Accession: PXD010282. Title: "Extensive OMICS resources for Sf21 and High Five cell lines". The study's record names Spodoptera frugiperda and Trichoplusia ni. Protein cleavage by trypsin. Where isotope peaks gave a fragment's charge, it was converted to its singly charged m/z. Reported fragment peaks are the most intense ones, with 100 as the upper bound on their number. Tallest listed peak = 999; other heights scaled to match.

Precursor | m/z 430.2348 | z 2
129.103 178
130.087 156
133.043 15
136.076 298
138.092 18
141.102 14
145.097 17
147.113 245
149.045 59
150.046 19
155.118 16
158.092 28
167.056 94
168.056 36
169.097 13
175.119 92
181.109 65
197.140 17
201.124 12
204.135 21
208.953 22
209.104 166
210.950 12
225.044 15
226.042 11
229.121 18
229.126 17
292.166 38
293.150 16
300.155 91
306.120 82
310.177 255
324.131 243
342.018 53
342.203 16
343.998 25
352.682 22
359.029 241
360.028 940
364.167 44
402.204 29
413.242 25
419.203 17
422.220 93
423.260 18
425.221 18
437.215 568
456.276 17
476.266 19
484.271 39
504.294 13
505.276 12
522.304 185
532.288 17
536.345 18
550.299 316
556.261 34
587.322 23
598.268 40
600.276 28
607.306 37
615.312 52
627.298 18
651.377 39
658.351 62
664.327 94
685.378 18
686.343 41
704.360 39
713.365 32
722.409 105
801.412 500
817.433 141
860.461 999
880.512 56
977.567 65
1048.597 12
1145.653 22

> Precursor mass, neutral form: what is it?
858.455 Da, found by subtracting 1.00728 from the m/z and multiplying the difference by 2.

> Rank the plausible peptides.
* HADLIYK (fairly high, 90%)

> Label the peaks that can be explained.
129.103 [y1-H2O], 130.087 [y1-NH3], 136.076 [imm Y], 147.113 [y1], 181.109 [a2], 209.104 [b2], 292.166 [y2-H2O], 293.150 [y2-NH3], 300.155 [int. ADL], 306.120 [b3-H2O], 310.177 [y2], 324.131 [b3], 342.203 [int. DLI], 413.242 [int. ADLI], 419.203 [b4-H2O], 423.260 [y3], 437.215 [b4], 522.304 [a5], 532.288 [b5-H2O], 536.345 [y4], 550.299 [b5], 651.377 [y5], 713.365 [b6], 722.409 [y6]

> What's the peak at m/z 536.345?
m/z 536.345, ion y4, the last 4 residues (LIYK), charge 1+.

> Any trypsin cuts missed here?
Missed sites: 0.